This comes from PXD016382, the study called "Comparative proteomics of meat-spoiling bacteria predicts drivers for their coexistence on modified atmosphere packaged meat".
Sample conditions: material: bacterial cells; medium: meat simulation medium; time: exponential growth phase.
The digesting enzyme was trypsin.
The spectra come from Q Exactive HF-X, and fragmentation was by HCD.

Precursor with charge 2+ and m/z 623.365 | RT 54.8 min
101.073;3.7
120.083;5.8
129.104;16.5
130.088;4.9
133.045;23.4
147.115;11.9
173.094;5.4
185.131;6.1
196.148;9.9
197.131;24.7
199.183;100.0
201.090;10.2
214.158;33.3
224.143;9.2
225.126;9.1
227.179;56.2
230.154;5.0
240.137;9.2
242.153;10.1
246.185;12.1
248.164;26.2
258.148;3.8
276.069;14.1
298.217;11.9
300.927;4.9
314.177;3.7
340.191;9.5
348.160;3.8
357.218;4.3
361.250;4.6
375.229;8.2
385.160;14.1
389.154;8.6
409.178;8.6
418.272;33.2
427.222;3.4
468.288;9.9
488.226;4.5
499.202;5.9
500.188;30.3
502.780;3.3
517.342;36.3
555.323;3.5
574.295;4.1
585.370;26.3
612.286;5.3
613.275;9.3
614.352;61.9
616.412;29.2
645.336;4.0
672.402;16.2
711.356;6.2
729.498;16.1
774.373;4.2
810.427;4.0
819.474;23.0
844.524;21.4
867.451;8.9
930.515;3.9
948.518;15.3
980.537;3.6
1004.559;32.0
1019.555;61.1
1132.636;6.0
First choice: LLAEFSPIEKV
Confidence: very high, 99%
Alternative assignments: n/a
Modified residues: none
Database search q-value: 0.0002
Protein match: ATP-dependent DNA helicase (pcrA, A0A2X0S2N2)
Observed mass: 1244.715 Da
Order taken from the database: P7-I8, K10-V11
Annotated peaks: 246.185: y2, 375.229: y3, 585.370: y5, 672.402: y6, 819.474: y7, 948.518: y8, 1019.555: y9, 1132.636: y10, 227.179: b2, 298.217: b3, 357.218: y3-H2O, 930.515: y8-H2O, 199.183: a2, 173.094: int(AE-CO), 185.131: int(LA), 201.090: int(AE), 230.154: int(EK-CO), 240.137: int(EK-H2O), 258.148: int(EK), 314.177: int(LAE), 340.191: int(PIE), 348.160: int(AEF), 427.222: int(SPIE), 468.288: int(PIEK), 120.083: immonium F
Probable second peptide in the scan: QLC(+57.02)DLVVGLTK (2+), giving 147.115: y1, 242.153: b2, 248.164: y2, 361.250: y3, 418.272: y4, 517.342: y5, 616.412: y6, 729.498: y7, 844.524: y8, 1004.559: y9